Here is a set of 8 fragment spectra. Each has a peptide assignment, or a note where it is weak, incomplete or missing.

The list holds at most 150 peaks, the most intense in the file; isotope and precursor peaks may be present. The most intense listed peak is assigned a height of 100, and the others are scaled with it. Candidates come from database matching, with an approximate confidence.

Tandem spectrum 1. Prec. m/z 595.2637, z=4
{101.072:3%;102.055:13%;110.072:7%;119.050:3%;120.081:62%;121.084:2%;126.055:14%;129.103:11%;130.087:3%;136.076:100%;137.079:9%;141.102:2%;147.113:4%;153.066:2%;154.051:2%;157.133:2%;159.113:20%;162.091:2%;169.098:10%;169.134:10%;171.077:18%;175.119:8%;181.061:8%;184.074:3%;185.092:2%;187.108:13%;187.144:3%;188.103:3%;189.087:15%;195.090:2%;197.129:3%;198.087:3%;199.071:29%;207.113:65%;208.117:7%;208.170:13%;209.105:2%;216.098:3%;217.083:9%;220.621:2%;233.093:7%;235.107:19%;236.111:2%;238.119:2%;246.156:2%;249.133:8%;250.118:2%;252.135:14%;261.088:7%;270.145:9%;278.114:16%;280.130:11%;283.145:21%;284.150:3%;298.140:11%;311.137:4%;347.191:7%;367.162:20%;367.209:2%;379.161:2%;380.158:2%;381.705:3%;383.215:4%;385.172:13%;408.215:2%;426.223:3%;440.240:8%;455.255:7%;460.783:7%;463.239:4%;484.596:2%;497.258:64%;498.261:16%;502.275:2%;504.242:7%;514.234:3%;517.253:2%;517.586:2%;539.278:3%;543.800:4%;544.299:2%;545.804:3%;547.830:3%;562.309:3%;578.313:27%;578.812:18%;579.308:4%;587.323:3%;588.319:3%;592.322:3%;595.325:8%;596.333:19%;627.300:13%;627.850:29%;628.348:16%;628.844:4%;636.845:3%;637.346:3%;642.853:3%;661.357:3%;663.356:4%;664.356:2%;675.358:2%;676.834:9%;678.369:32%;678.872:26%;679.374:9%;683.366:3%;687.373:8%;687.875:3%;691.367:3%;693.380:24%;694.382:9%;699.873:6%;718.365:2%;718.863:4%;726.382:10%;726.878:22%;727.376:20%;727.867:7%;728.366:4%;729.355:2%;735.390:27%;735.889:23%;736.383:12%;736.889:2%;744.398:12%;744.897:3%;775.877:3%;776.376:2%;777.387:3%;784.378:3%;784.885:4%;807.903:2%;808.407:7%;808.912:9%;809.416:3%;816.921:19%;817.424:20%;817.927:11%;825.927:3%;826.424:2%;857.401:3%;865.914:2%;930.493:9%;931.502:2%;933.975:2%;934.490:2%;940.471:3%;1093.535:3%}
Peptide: ESVS[+79.9663]FYNTVSRPAS[+79.9663]PVGGHRA [0.65]; alternatively ESVSFYNTVS[+79.9663]RPAS[+79.9663]PVGGHRA [0.15]; alternatively ES[+79.9663]VSFYNTVSRPAS[+79.9663]PVGGHRA [0.10]; alternatively ESVSFY[+79.9663]NTVSRPAS[+79.9663]PVGGHRA [0.10]
The peaks do not settle the modification site.
From protein: Glutamate 5-kinase (pro-4, Q7RYM2) | Residues: 448-468
Identified fragments (top candidate): 136.076 [immonium Y], 497.258 [y_5], 120.081 [immonium F], 199.071 [b_2-H2O], 693.380 [y_7], 159.113 [int(SV-CO)], 498.261 [y_5 iso1], 278.114 [int(YN)], 189.087 [a_2], 385.172 [b_4-H3PO4], 627.300 [y_12-H2O^2], 187.108 [int(SV)], 102.055 [a_1], 744.398 [y_15-H3PO4^2], 298.140 [b_3-H2O], 169.134 [int(PV-CO)], 169.098 [int(PA)], 676.834 [y_13-H2O^2], 694.382 [y_7 iso1], 217.083 [b_2], 930.493 [y_10-H3PO4], 137.079 [immonium Y iso1], 687.373 [y_14-H3PO4^2], 440.240 [y_4], 249.133 [y_5^2], 110.072 [immonium H], 347.191 [y_7^2], 311.137 [y_9^3], 784.885 [y_15-H2O^2 iso1], 543.800 [y_11-H3PO4^2], 383.215 [y_3], 198.087 [int(NT-H2O)], 784.378 [y_15-H2O^2], 188.103 [int(NT-CO)], 687.875 [y_14-H3PO4^2 iso1], 744.897 [y_15-H3PO4^2 iso1], 197.129 [int(PV)], 825.927 [y_16-H3PO4^2], 216.098 [int(NT)], 587.323 [y_12-H3PO4^2], 637.346 [y_13-H3PO4^2 iso1], 636.845 [y_13-H3PO4^2], 381.705 [y_8-H3PO4^2], 826.424 [y_16-H3PO4^2 iso1], 250.118 [int(YN-CO)], 121.084 [immonium F iso1], 931.502 [y_10-H3PO4 iso1], 865.914 [y_16-H2O^2], 246.156 [y_2], 220.621 [y_4^2], 379.161 [int(YNT)], 544.299 [y_11-H3PO4^2 iso1], 141.102 [int(PA-CO)]

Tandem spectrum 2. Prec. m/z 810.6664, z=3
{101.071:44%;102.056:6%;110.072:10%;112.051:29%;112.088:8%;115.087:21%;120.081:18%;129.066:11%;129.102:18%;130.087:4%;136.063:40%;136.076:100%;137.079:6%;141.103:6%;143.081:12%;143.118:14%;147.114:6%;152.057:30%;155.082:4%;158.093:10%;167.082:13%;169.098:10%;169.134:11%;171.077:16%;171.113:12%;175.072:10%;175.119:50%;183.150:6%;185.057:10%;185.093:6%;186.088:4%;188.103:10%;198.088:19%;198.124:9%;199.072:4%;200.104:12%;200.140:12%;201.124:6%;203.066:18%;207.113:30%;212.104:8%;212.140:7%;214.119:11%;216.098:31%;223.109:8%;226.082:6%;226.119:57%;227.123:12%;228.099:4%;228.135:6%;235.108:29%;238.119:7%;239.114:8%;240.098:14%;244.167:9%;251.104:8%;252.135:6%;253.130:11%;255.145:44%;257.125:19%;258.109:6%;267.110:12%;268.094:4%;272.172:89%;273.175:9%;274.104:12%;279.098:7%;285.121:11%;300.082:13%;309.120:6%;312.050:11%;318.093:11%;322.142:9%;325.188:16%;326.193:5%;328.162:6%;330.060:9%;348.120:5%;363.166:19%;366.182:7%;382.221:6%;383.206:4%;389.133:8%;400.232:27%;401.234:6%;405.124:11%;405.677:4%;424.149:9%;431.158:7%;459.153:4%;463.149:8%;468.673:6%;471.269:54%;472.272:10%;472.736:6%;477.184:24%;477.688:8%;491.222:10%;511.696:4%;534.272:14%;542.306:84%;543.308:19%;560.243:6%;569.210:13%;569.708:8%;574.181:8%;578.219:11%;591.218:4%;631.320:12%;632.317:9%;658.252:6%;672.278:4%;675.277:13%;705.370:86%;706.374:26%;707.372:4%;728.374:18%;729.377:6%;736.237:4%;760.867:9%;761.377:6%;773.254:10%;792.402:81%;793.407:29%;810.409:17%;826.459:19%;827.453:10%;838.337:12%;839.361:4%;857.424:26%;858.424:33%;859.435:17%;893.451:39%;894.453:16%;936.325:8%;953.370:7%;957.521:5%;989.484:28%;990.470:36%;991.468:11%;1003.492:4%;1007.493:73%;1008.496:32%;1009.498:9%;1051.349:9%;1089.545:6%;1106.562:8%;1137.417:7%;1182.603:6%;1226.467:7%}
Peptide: YAQQS[+79.9663]DYDSDAVNTSYAAQPR [0.98]
Modified residues: phosphorylation on S5 | Elemental formula: C99H145N28O42P | From protein: Uncharacterized protein (NCU16972, V5IM67) | Residues: 30-50
Identified fragments: 136.076 [immonium Y], 272.172 [y_2], 705.370 [y_6], 542.306 [y_5], 792.402 [y_7], 1007.493 [y_9], 226.119 [int(QP)], 471.269 [y_4], 175.119 [y_1], 255.145 [y_2-NH3], 101.071 [immonium Q], 893.451 [y_8], 990.470 [y_9-NH3], 1008.496 [y_9 iso1], 216.098 [int(NT)], 207.113 [a_2], 235.108 [b_2], 793.407 [y_7 iso1], 989.484 [y_9-H2O], 400.232 [y_3], 706.374 [y_6 iso1], 115.087 [int(AA-CO)], 363.166 [b_3], 257.125 [int(QQ)], 198.088 [int(NT-H2O)], 543.308 [y_5 iso1], 203.066 [int(DS)], 894.453 [y_8 iso1], 143.118 [int(AV-CO)], 300.082 [int(DSD-H2O)], 675.277 [b_6-H3PO4], 227.123 [int(QP) iso1], 200.104 [int(AQ)], 274.104 [int(SDA)], 143.081 [int(AA)], 838.337 [b_7-H3PO4], 171.113 [int(AV)], 214.119 [int(VN)], 318.093 [int(DSD)], 991.468 [y_9-NH3 iso1], 491.222 [b_4], 175.072 [int(DS-CO)], 472.272 [y_4 iso1], 188.103 [int(NT-CO)], 773.254 [b_6], 158.093 [y_1-NH3], 185.057 [int(DS-H2O)], 322.142 [int(SYA)], 273.175 [y_2 iso1], 1009.498 [y_9 iso2], 1051.349 [b_8], 198.124 [int(QP-CO)], 251.104 [int(SY)], 112.088 [immonium R-NH3], 936.325 [b_7], 389.133 [int(DSDA)], 1106.562 [y_10], 223.109 [int(SY-CO)], 279.098 [int(DY)], 1226.467 [b_11-H3PO4], 953.370 [b_8-H3PO4], 560.243 [b_5-H3PO4], 382.221 [y_3-H2O], 1089.545 [y_10-NH3], 328.162 [int(AQQ)], 137.079 [immonium Y iso1], 401.234 [y_3 iso1], 707.372 [y_6 iso2], 383.206 [y_3-NH3]

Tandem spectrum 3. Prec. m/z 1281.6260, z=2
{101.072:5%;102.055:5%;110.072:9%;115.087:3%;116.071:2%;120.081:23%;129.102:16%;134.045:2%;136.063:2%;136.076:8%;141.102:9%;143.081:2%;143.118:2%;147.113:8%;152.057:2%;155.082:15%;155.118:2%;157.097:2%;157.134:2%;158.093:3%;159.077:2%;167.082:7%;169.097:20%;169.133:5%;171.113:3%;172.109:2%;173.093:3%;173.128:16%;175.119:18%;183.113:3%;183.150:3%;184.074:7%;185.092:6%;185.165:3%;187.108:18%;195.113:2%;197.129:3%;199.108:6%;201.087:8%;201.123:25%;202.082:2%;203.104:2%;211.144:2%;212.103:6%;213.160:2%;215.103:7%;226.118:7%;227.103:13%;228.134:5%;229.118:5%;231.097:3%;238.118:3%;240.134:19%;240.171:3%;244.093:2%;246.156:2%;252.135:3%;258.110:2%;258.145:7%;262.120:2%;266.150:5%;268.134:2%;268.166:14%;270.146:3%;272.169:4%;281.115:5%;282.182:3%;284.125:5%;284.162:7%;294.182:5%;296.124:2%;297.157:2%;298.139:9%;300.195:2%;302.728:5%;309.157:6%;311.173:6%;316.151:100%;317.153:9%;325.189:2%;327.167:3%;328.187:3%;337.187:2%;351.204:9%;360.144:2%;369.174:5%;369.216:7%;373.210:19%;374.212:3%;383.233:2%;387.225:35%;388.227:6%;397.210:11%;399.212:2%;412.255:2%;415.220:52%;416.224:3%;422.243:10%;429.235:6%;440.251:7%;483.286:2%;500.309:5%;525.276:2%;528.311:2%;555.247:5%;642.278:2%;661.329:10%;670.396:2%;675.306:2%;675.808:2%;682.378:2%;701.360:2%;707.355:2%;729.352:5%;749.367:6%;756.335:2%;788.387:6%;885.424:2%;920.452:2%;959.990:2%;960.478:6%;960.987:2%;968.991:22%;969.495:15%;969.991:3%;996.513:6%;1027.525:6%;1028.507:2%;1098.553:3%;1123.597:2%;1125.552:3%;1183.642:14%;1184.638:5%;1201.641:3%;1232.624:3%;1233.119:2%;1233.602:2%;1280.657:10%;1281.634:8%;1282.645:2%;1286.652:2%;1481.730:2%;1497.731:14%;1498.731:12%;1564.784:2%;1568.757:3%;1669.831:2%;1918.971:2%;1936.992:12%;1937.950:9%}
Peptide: SLDVIPGLTAPNSTAGS[+79.9663]ISGRDPEK [0.90]; alternatively SLDVIPGLTAPNSTAGSIS[+79.9663]GRDPEK [0.05]
The peaks do not settle the modification site.
Modified residues: phosphorylation on S17 | Elemental formula: C105H177N30O42P | From protein: Ammonium transporter (NCU01065, Q1K8A3) | Residues: 455-479
Identified fragments (top candidate): 316.151 [b_3], 415.220 [b_4], 387.225 [a_4], 201.123 [b_2], 968.991 [y_20-H3PO4^2], 373.210 [y_3], 129.102 [y_1-H2O], 173.128 [a_2], 969.495 [y_20-H3PO4^2 iso1], 1497.731 [y_15-H3PO4], 268.166 [int(IPG)], 1498.731 [y_15-H3PO4 iso1], 1936.992 [y_20-H3PO4], 397.210 [b_4-H2O], 298.139 [b_3-H2O], 317.153 [b_3 iso1], 1281.634 [prec^2], 147.113 [y_1], 440.251 [int(PGLTA)], 369.216 [int(PGLT)], 258.145 [y_2-H2O], 388.227 [a_4 iso1], 788.387 [y_7], 1027.525 [y_10-H3PO4], 749.367 [y_15-H3PO4^2], 102.055 [immonium E], 416.224 [b_4 iso1], 328.187 [int(LDV)], 183.113 [b_2-H2O], 969.991 [y_20-H3PO4^2 iso2], 252.135 [int(TAP-H2O)], 1568.757 [y_16-H3PO4], 374.212 [y_3 iso1], 1098.553 [y_11-H3PO4], 270.146 [int(TAP)], 701.360 [y_6], 1669.831 [y_17-H3PO4], 682.378 [b_7], 383.233 [int(LTAP)]

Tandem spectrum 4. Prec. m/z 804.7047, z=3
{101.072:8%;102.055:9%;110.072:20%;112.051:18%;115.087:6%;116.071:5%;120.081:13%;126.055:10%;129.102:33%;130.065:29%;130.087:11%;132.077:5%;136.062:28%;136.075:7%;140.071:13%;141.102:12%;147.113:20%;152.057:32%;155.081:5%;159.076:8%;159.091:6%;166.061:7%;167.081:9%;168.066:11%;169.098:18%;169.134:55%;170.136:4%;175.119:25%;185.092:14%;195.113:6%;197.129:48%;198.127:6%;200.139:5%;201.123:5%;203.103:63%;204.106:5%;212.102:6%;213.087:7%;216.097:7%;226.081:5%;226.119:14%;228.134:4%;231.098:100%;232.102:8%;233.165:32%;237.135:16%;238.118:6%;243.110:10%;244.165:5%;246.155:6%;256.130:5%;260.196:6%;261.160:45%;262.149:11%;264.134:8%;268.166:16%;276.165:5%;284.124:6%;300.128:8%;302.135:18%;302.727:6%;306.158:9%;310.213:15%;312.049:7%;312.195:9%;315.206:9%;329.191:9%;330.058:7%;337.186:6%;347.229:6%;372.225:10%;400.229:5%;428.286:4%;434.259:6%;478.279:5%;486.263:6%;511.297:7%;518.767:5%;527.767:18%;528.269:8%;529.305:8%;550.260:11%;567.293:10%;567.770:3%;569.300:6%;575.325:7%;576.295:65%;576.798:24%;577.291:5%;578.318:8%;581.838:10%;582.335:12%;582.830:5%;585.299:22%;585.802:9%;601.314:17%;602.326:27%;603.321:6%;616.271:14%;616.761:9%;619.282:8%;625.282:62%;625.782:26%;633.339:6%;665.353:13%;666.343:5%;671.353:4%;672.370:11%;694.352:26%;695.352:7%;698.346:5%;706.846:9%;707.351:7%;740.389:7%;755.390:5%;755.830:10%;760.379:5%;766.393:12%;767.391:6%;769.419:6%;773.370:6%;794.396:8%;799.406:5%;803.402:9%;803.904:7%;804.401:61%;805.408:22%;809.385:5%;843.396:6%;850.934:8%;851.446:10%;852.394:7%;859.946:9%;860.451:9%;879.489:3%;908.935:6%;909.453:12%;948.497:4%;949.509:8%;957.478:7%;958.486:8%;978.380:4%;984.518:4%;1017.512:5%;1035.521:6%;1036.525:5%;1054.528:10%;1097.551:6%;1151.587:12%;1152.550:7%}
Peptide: TEAPVLSASQSKS[+79.9663]S[+79.9663]LTSGSSSIK [0.40]; alternatively TEAPVLSASQS[+79.9663]KSS[+79.9663]LTSGSSSIK [0.20]; alternatively TEAPVLSASQS[+79.9663]KS[+79.9663]SLTSGSSSIK [0.10]; alternatively TEAPVLSAS[+79.9663]QSKSS[+79.9663]LTSGSSSIK [0.10]; alternatively something else [0.20]
The peaks do not settle the modification site.
Identified fragments (top candidate): 231.098 [b_2], 203.103 [a_2], 129.102 [y_1-H2O], 147.113 [y_1], 302.135 [b_3], 268.166 [int(APV)], 310.213 [int(PVL)], 665.353 [y_7], 766.393 [y_8], 130.087 [y_1-NH3], 102.055 [immonium E], 232.102 [b_2 iso1], 578.318 [y_6], 101.072 [immonium Q], 958.486 [y_19-H3PO4^2], 213.087 [b_2-H2O], 852.394 [y_17-H3PO4^2], 908.935 [y_18-H3PO4^2], 773.370 [y_15-H3PO4^2], 260.196 [y_2], 767.391 [y_8 iso1], 347.229 [y_3], 769.419 [b_8], 434.259 [y_4], 284.124 [b_3-H2O], 204.106 [a_2 iso1], 948.497 [y_10-H3PO4], 984.518 [b_10], 879.489 [y_9]

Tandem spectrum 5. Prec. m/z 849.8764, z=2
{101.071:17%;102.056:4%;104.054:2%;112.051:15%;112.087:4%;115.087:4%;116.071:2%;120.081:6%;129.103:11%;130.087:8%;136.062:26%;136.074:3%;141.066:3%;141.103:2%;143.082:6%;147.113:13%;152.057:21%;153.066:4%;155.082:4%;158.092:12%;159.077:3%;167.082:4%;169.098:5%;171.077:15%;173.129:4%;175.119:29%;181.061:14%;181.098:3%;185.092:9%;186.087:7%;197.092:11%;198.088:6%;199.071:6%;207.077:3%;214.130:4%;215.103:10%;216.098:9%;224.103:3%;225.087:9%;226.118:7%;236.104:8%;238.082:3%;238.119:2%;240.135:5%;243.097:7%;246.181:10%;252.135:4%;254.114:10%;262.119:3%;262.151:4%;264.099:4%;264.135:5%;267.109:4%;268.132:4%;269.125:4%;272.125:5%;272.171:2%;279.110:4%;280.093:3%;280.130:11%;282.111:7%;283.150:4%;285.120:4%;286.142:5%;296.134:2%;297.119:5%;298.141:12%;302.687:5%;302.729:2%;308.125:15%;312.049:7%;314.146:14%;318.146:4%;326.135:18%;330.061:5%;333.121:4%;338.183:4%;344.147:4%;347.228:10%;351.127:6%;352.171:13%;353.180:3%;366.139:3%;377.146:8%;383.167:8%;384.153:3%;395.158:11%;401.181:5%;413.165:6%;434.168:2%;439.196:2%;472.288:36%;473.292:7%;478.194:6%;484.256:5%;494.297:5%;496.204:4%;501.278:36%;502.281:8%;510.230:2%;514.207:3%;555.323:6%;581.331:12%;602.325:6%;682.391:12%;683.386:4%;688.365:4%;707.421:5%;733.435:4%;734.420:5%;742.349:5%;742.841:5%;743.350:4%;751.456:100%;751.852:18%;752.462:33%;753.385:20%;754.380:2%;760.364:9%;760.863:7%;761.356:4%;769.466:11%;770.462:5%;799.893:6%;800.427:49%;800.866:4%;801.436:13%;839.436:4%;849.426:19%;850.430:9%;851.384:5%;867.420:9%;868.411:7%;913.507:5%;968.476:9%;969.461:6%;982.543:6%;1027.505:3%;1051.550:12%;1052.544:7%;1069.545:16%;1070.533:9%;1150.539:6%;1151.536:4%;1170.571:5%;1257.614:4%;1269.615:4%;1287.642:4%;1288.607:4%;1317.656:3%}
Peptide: NAQSMSS[+79.9663]LPTTPTQR [0.65]; alternatively NAQSMS[+79.9663]SLPTTPTQR [0.30]
The peaks do not settle the modification site.
From protein: FAD-dependent oxidoreductase-like enzyme (NCU05559, Q7S704) | Residues: 378-392
Identified fragments (top candidate): 800.427 [y_7], 501.278 [y_4], 175.119 [y_1], 101.071 [immonium Q], 314.146 [b_3], 801.436 [y_7 iso1], 158.092 [a_2], 383.167 [b_4-H2O], 502.281 [y_4 iso1], 186.087 [b_2], 602.325 [y_5], 401.181 [b_4], 297.119 [b_3-NH3], 913.507 [y_8], 484.256 [y_4-NH3], 1287.642 [y_12-H3PO4], 112.087 [immonium R-NH3], 384.153 [b_4-NH3], 514.207 [b_5-H2O], 104.054 [immonium M], 434.168 [int(QSMS)], 296.134 [b_3-H2O]

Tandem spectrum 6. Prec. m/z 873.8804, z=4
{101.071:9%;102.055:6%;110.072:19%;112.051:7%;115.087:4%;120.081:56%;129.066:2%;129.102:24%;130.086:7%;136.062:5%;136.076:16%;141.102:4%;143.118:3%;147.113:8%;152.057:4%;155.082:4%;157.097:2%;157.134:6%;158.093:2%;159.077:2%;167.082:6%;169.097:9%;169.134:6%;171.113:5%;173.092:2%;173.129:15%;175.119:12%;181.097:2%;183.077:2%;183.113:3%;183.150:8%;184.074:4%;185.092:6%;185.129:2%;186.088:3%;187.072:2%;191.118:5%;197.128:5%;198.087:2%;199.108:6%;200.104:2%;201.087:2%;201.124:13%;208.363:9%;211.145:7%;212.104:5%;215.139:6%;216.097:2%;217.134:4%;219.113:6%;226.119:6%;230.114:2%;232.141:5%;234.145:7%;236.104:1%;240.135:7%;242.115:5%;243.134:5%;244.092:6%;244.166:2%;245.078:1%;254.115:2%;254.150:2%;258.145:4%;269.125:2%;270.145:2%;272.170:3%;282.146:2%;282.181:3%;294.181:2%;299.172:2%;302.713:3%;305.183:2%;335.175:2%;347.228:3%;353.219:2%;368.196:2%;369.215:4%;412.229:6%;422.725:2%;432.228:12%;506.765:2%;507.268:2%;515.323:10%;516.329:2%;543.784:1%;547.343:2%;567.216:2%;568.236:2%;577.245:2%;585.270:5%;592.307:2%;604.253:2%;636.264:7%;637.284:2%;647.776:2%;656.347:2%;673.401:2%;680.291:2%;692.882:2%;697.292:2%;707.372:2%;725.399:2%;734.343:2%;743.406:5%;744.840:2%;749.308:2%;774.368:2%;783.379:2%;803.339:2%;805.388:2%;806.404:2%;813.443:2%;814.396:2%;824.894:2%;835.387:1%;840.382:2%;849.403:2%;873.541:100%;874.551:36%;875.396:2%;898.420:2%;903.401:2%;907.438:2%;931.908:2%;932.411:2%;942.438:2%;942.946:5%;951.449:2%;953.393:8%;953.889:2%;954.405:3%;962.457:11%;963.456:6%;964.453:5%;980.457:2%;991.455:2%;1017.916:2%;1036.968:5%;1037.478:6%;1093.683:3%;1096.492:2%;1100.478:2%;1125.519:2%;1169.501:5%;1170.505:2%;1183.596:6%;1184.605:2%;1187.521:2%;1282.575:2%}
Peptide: GNDSVSHANAFSLLADAGDHPGS[+79.9663]PPSASAS[+79.9663]PALSK [0.50]; alternatively GNDSVSHANAFSLLADAGDHPGS[+79.9663]PPSAS[+79.9663]ASPALSK [0.15]; alternatively GNDSVSHANAFS[+79.9663]LLADAGDHPGSPPSASAS[+79.9663]PALSK [0.05]; alternatively something else [0.30]
The peaks do not settle the modification site.
Identified fragments (top candidate): 120.081 [immonium F], 129.102 [y_1-H2O], 110.072 [immonium H], 201.124 [y_4-NH3^2], 515.323 [y_5], 147.113 [y_1], 953.393 [b_10], 234.145 [y_2], 130.086 [y_1-NH3], 244.092 [int(DAG)], 1169.501 [b_12-H2O], 212.104 [int(ASA-H2O)], 369.215 [int(PALS)], 282.181 [int(PAL)], 347.228 [y_3], 840.382 [y_8], 734.343 [b_15-NH3^2], 1187.521 [b_12], 230.114 [int(ASA)], 849.403 [prec-H3PO4^4], 680.291 [y_13^2], 1170.505 [b_12-H2O iso1], 1282.575 [b_13-H2O], 1100.478 [b_11], 991.455 [y_21-H3PO4^2], 813.443 [y_9-H3PO4], 980.457 [y_10-H2O], 516.329 [y_5 iso1], 282.146 [int(PPS)], 898.420 [y_19-H3PO4^2], 697.292 [b_7]

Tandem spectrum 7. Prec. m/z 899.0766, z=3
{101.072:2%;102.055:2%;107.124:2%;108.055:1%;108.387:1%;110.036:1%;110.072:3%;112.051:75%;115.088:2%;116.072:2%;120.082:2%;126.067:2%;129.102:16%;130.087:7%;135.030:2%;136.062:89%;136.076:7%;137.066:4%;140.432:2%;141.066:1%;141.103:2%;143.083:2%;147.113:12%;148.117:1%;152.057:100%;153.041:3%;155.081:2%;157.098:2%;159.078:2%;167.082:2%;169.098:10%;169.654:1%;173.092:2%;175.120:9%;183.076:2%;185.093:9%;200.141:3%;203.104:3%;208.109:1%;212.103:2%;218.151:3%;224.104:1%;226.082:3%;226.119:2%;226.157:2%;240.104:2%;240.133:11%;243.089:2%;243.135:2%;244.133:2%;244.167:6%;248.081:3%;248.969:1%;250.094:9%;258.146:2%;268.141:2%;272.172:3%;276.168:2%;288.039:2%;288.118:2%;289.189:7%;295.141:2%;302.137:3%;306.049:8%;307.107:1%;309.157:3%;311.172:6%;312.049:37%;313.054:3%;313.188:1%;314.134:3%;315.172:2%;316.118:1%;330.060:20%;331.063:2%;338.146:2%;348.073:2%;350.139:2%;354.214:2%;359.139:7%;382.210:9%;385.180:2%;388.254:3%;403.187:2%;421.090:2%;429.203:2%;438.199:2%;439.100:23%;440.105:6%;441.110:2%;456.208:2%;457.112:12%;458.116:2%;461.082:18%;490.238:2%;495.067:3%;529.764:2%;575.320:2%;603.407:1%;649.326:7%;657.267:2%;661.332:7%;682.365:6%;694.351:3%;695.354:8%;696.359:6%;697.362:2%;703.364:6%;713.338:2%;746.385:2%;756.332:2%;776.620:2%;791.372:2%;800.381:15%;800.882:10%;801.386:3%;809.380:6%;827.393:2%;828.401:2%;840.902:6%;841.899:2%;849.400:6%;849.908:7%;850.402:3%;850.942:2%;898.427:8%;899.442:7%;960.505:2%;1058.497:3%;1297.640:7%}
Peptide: TTEAAPAAAASTEQPAASS[+79.9663]AQGEEVAAK [0.55]; alternatively TTEAAPAAAASTEQPAAS[+79.9663]SAQGEEVAAK [0.35]
The peaks do not settle the modification site.
From protein: SAP domain-containing protein (NCU11259, A7UWA9) | Residues: 111-138
Identified fragments (top candidate): 129.102 [y_1-H2O], 147.113 [y_1], 185.093 [b_2-H2O], 130.087 [y_1-NH3], 289.189 [y_3], 649.326 [y_14-H3PO4^2], 1297.640 [y_14-H3PO4], 703.364 [y_7], 218.151 [y_2], 388.254 [y_4], 200.141 [y_2-H2O], 314.134 [b_3-H2O], 1058.497 [y_11-H3PO4], 203.104 [b_2], 403.187 [b_4], 456.208 [b_5-H2O], 828.401 [y_17-H3PO4^2], 385.180 [b_4-H2O], 713.338 [b_8], 101.072 [immonium Q], 102.055 [immonium E], 529.764 [y_11-H3PO4^2], 148.117 [y_1 iso1]

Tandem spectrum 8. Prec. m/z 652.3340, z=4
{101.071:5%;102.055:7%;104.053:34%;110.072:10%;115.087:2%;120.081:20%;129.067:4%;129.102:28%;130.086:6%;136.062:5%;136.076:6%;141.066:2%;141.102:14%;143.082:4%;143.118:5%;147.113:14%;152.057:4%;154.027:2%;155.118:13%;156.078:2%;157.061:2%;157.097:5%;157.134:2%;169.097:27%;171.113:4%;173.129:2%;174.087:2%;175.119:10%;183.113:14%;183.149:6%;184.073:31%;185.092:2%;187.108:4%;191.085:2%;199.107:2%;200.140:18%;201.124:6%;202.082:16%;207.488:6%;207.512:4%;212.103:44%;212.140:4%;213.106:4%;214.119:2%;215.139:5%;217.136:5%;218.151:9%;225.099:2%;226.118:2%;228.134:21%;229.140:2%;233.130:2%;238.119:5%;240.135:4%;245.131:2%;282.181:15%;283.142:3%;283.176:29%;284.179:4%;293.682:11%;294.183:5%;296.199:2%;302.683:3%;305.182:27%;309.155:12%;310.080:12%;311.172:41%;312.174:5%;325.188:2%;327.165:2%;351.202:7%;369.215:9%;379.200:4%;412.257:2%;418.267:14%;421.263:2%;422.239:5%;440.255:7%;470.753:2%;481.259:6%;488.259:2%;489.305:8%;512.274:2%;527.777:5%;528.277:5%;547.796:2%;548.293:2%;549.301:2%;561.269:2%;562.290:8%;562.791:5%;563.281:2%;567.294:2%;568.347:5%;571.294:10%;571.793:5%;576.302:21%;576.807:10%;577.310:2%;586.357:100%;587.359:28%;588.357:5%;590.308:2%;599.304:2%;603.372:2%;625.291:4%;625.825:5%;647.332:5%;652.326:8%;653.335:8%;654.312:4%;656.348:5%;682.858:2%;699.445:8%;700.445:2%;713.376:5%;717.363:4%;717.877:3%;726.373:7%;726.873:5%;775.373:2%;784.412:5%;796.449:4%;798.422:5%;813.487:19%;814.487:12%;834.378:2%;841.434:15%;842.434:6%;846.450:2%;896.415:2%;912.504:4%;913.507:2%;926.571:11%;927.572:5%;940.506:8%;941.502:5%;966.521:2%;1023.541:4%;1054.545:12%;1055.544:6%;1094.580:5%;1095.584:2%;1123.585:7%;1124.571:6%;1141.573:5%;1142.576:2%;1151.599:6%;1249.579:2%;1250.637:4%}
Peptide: AGT[+79.9663]VPSRFPAGAGVNSMLNIPALSAK [0.95]
Modified residues: phosphorylation on T3 | Elemental formula: C111H185N32O36PS | From protein: RNA binding protein Jsn1 (NCU06199, Q7SBC4) | Residues: 140-165
Identified fragments: 586.357 [y_6], 212.103 [b_3-H3PO4], 311.172 [b_4-H3PO4], 104.053 [immonium M], 184.073 [int(NS-H2O)], 129.102 [y_1-H2O], 587.359 [y_6 iso1], 169.097 [int(PA)], 305.182 [y_3], 228.134 [int(LN)], 576.302 [b_13-H3PO4^2], 120.081 [immonium F], 813.487 [y_8], 200.140 [y_2-H2O], 202.082 [int(NS)], 282.181 [int(IPA)], 418.267 [y_4], 141.102 [int(PA-CO)], 147.113 [y_1], 310.080 [b_3], 814.487 [y_8 iso1], 293.682 [y_6^2], 926.571 [y_9], 576.807 [b_13-H3PO4^2 iso1], 369.215 [int(PALS)], 218.151 [y_2], 699.445 [y_7], 489.305 [y_5], 440.255 [int(PALSA)], 726.373 [b_16-H3PO4^2], 130.086 [y_1-NH3], 1151.599 [b_13-H3PO4], 201.124 [y_2-NH3], 217.136 [int(FP-CO)], 157.097 [int(GV)], 927.572 [y_9 iso1], 294.183 [y_6^2 iso1], 726.873 [b_16-H3PO4^2 iso1], 312.174 [b_4-H3PO4 iso1], 568.347 [y_6-H2O], 798.422 [b_8-H3PO4], 101.071 [a_2], 1094.580 [b_12-H3PO4], 588.357 [y_6 iso2], 796.449 [y_8-NH3], 129.067 [b_2], 625.291 [b_13^2], 213.106 [b_3-H3PO4 iso1], 1023.541 [b_11-H3PO4], 226.118 [int(PAG)], 512.274 [b_11-H3PO4^2], 547.796 [b_12-H3PO4^2], 966.521 [b_10-H3PO4], 245.131 [int(FP)], 682.858 [b_15-H3PO4^2], 229.140 [int(LN) iso1], 700.445 [y_7 iso1], 577.310 [b_13-H3PO4^2 iso2], 325.188 [int(NIP)], 775.373 [b_16^2], 561.269 [b_11^2], 1249.579 [b_13], 185.092 [int(PS)], 1095.584 [b_12-H3PO4 iso1], 896.415 [b_8], 548.293 [b_12-H3PO4^2 iso1], 174.087 [int(NS-CO)], 214.119 [int(VN)], 488.259 [int(PSRF)]

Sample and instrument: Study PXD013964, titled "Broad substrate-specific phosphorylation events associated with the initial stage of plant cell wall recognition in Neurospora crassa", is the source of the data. Biological source: Neurospora crassa. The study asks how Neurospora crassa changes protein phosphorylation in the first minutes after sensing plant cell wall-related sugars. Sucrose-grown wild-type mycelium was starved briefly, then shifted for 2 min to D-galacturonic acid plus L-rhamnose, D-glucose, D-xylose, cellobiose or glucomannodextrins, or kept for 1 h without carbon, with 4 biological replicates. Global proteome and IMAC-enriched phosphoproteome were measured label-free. The peptides result from digestion with trypsin. The data come from Q Exactive.